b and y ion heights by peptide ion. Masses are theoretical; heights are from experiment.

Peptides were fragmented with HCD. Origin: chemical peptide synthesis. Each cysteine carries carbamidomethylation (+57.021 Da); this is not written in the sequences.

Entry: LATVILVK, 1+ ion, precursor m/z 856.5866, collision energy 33
Mz 385.245 Int 100 [b4]
Mz 498.329 Int 95 [b5]
Mz 286.176 Int 48 [b3]
Mz 359.265 Int 44 [y3]
Mz 472.349 Int 35 [y4]
Mz 611.413 Int 24 [b6]
Mz 147.113 Int 20 [y1]
Mz 246.181 Int 17 [y2]
Mz 185.128 Int 11 [b2]
Mz 672.465 Int 8 [y6]
Mz 571.418 Int 7 [y5]
Mz 710.481 Int 7 [b7]

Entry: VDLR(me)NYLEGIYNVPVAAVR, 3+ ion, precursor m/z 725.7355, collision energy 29
Mz 612.383 Int 100 [y6]
Mz 1074.558 Int 24 [b9]
Mz 825.494 Int 21 [y8]
Mz 988.557 Int 20 [y9]
Mz 1187.642 Int 20 [b10]
Mz 306.695 Int 13 [y6++]
Mz 537.783 Int 12 [b9++]
Mz 782.412 Int 11 [b13++]
Mz 711.451 Int 9 [y7]
Mz 1017.536 Int 8 [b8]
Mz 594.325 Int 6 [b10++]
Mz 888.494 Int 6 [b7]
Mz 416.262 Int 5 [y4]
Mz 515.330 Int 4 [y5]
Mz 675.856 Int 4 [b11++]
Mz 1563.817 Int 4 [b13]
Mz 732.878 Int 3 [b12++]
Mz 775.410 Int 3 [b6]
Mz 1350.705 Int 3 [b11]
Mz 175.119 Int 2 [y1]
Mz 1158.663 Int 2 [y11]
Mz 1464.748 Int 2 [b12]
Mz 274.187 Int 1 [y2]
Mz 345.224 Int 1 [y3]
Mz 356.229 Int 1 [y7++]
Mz 1287.706 Int 1 [y12]

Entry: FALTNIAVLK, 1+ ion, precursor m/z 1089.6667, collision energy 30
Mz 430.302 Int 100 [y4]
Mz 731.409 Int 86 [b7]
Mz 660.372 Int 85 [b6]
Mz 830.477 Int 65 [b8]
Mz 547.287 Int 60 [b5]
Mz 543.386 Int 41 [y5]
Mz 657.429 Int 34 [y6]
Mz 332.197 Int 31 [b3]
Mz 359.265 Int 31 [y3]
Mz 758.477 Int 27 [y7]
Mz 260.197 Int 26 [y2]
Mz 219.113 Int 25 [b2]
Mz 433.245 Int 21 [b4]
Mz 871.561 Int 19 [y8]
Mz 147.113 Int 16 [y1]
Mz 943.561 Int 12 [b9]

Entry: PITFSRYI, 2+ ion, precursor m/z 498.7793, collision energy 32
Mz 786.414 Int 100 [y6]
Mz 899.499 Int 25 [y7]
Mz 685.367 Int 18 [y5]
Mz 211.144 Int 15 [b2]
Mz 538.298 Int 10 [y4]
Mz 312.192 Int 6 [b3]
Mz 451.266 Int 2 [y3]

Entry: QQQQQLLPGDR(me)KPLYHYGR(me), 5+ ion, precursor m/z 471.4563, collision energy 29
Mz 496.269 Int 100 [y12+++]
Mz 743.899 Int 24 [y12++]
Mz 533.963 Int 16 [y13+++]
Mz 409.219 Int 12 [y3]
Mz 546.278 Int 10 [y4]
Mz 257.124 Int 9 [b2]
Mz 641.300 Int 9 [b5]
Mz 273.643 Int 6 [y4++]
Mz 385.183 Int 6 [b3]
Mz 695.373 Int 6 [y11++]
Mz 513.242 Int 5 [b4]
Mz 709.342 Int 5 [y5]
Mz 754.384 Int 4 [b6]
Mz 355.174 Int 3 [y5++]
Mz 463.918 Int 3 [y11+++]
Mz 609.349 Int 3 [y9++]
Mz 246.156 Int 2 [y2]
Mz 406.568 Int 2 [y9+++]
Mz 460.243 Int 2 [y7++]
Mz 919.478 Int 2 [y7]
Mz 189.135 Int 1 [y1]
Mz 571.658 Int 1 [y14+++]
Mz 822.426 Int 1 [y6]

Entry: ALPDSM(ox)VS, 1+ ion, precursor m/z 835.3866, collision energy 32
Mz 651.265 Int 100 [y6]
Mz 631.276 Int 9 [b6]
Mz 352.154 Int 8 [y3]
Mz 439.186 Int 8 [y4]
Mz 730.344 Int 6 [b7]
Mz 484.240 Int 4 [b5]
Mz 185.128 Int 3 [b2]
Mz 205.118 Int 3 [y2]
Mz 764.349 Int 3 [y7]

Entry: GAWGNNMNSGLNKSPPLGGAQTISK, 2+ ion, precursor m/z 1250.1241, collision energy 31
Mz 1068.605 Int 100 [y11]
Mz 1155.637 Int 25 [y12]
Mz 761.415 Int 23 [y8]
Mz 1431.643 Int 23 [b14]
Mz 234.145 Int 16 [y2]
Mz 448.277 Int 15 [y4]
Mz 971.552 Int 15 [y10]
Mz 704.394 Int 14 [y7]
Mz 347.229 Int 8 [y3]
Mz 576.335 Int 7 [y5]
Mz 1093.055 Int 7 [y22++]
Mz 731.293 Int 6 [b7]
Mz 1186.095 Int 6 [y23++]
Mz 1283.732 Int 6 [y13]
Mz 647.372 Int 5 [y6]
Mz 1567.880 Int 5 [y16]
Mz 1654.912 Int 5 [y17]
Mz 600.253 Int 4 [b6]
Mz 874.499 Int 4 [y9]
Mz 1007.523 Int 4 [y20++]
Mz 1064.544 Int 4 [y21++]
Mz 147.113 Int 3 [y1]
Mz 372.167 Int 3 [b4]
Mz 845.336 Int 3 [b8]
Mz 950.501 Int 3 [y19++]
Mz 1102.474 Int 3 [b11]
Mz 1177.071 Int 3 [b24++]
Mz 1216.516 Int 3 [b12]
Mz 1344.611 Int 3 [b13]
Mz 1510.859 Int 3 [y15]
Mz 1768.955 Int 3 [y18]
Mz 315.145 Int 2 [b3]
Mz 486.210 Int 2 [b5]
Mz 932.368 Int 2 [b9]
Mz 1738.833 Int 2 [b17]
Mz 827.960 Int 1 [y17++]
Mz 884.981 Int 1 [y18++]
Mz 1026.489 Int 1 [b21++]
Mz 1528.696 Int 1 [b15]
Mz 1899.996 Int 1 [y19]

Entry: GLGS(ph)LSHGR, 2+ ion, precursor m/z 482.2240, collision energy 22
Mz 397.171 Int 100 [y7++]
Mz 456.231 Int 87 [y4]
Mz 171.113 Int 40 [b2]
Mz 793.335 Int 40 [y7]
Mz 369.199 Int 33 [y3]
Mz 569.315 Int 30 [y5]
Mz 453.713 Int 28 [y8++]
Mz 232.140 Int 27 [y2]
Mz 368.661 Int 20 [y6++]
Mz 175.119 Int 13 [y1]
Mz 732.308 Int 12 [b7]
Mz 736.314 Int 9 [y6]
Mz 228.134 Int 7 [b3]

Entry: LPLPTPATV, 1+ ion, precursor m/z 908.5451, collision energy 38
Mz 387.224 Int 100 [y4]
Mz 211.144 Int 93 [b2]
Mz 219.134 Int 46 [y2]
Mz 324.228 Int 18 [b3]
Mz 488.271 Int 12 [y5]
Mz 585.324 Int 12 [y6]
Mz 421.281 Int 11 [b4]
Mz 290.171 Int 8 [y3]
Mz 522.329 Int 5 [b5]
Mz 698.408 Int 2 [y7]
Mz 118.086 Int 1 [y1]

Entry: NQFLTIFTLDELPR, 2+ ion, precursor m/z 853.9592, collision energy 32
Mz 243.109 Int 100 [b2]
Mz 990.525 Int 92 [y8]
Mz 1204.657 Int 86 [y10]
Mz 390.177 Int 78 [b3]
Mz 1317.741 Int 45 [y11]
Mz 1103.609 Int 44 [y9]
Mz 1464.810 Int 38 [y12]
Mz 843.457 Int 33 [y7]
Mz 514.298 Int 30 [y4]
Mz 272.172 Int 20 [y2]
Mz 385.256 Int 15 [y3]
Mz 629.325 Int 14 [y5]
Mz 742.409 Int 13 [y6]
Mz 503.261 Int 9 [b4]
Mz 604.309 Int 6 [b5]
Mz 175.119 Int 4 [y1]
Mz 717.393 Int 1 [b6]

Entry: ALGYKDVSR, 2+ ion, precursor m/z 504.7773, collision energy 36
Mz 824.426 Int 100 [y7]
Mz 604.341 Int 52 [y5]
Mz 476.246 Int 50 [y4]
Mz 361.219 Int 36 [y3]
Mz 412.717 Int 33 [y7++]
Mz 469.259 Int 23 [y8++]
Mz 185.128 Int 20 [b2]
Mz 242.150 Int 17 [b3]
Mz 767.405 Int 16 [y6]
Mz 175.119 Int 12 [y1]
Mz 302.674 Int 12 [y5++]
Mz 384.206 Int 7 [y6++]
Mz 262.151 Int 6 [y2]
Mz 937.510 Int 4 [y8]
Mz 648.335 Int 2 [b6]

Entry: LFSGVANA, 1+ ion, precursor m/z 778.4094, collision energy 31
Mz 261.160 Int 100 [b2]
Mz 405.213 Int 86 [b4]
Mz 504.282 Int 83 [b5]
Mz 204.098 Int 67 [y2]
Mz 275.135 Int 49 [y3]
Mz 348.192 Int 48 [b3]
Mz 575.319 Int 32 [b6]

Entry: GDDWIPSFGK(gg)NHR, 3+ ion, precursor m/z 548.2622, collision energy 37
Mz 528.770 Int 100 [y8++]
Mz 959.481 Int 54 [y7]
Mz 725.380 Int 44 [y5]
Mz 872.449 Int 38 [y6]
Mz 1056.533 Int 38 [y8]
Mz 480.244 Int 28 [y7++]
Mz 175.119 Int 23 [y1]
Mz 436.728 Int 23 [y6++]
Mz 173.056 Int 22 [b2]
Mz 288.083 Int 17 [b3]
Mz 426.221 Int 14 [y3]
Mz 668.359 Int 10 [y4]
Mz 312.178 Int 9 [y2]
Mz 474.162 Int 9 [b4]
Mz 363.194 Int 8 [y5++]
Mz 585.312 Int 7 [y9++]
Mz 334.683 Int 3 [y4++]
Mz 587.246 Int 2 [b5]

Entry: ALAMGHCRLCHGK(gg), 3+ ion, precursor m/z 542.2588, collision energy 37
Mz 720.824 Int 100 [y11++]
Mz 185.128 Int 78 [b2]
Mz 591.274 Int 67 [y8++]
Mz 619.785 Int 55 [y9++]
Mz 261.156 Int 53 [y1]
Mz 318.177 Int 50 [y2]
Mz 685.305 Int 45 [y10++]
Mz 455.236 Int 29 [y3]
Mz 256.166 Int 27 [b3]
Mz 1044.483 Int 27 [y7]
Mz 615.267 Int 13 [y4]
Mz 1238.563 Int 13 [y9]
Mz 884.452 Int 9 [y6]
Mz 1181.542 Int 9 [y8]
Mz 581.286 Int 8 [b6]
Mz 777.366 Int 8 [y12++]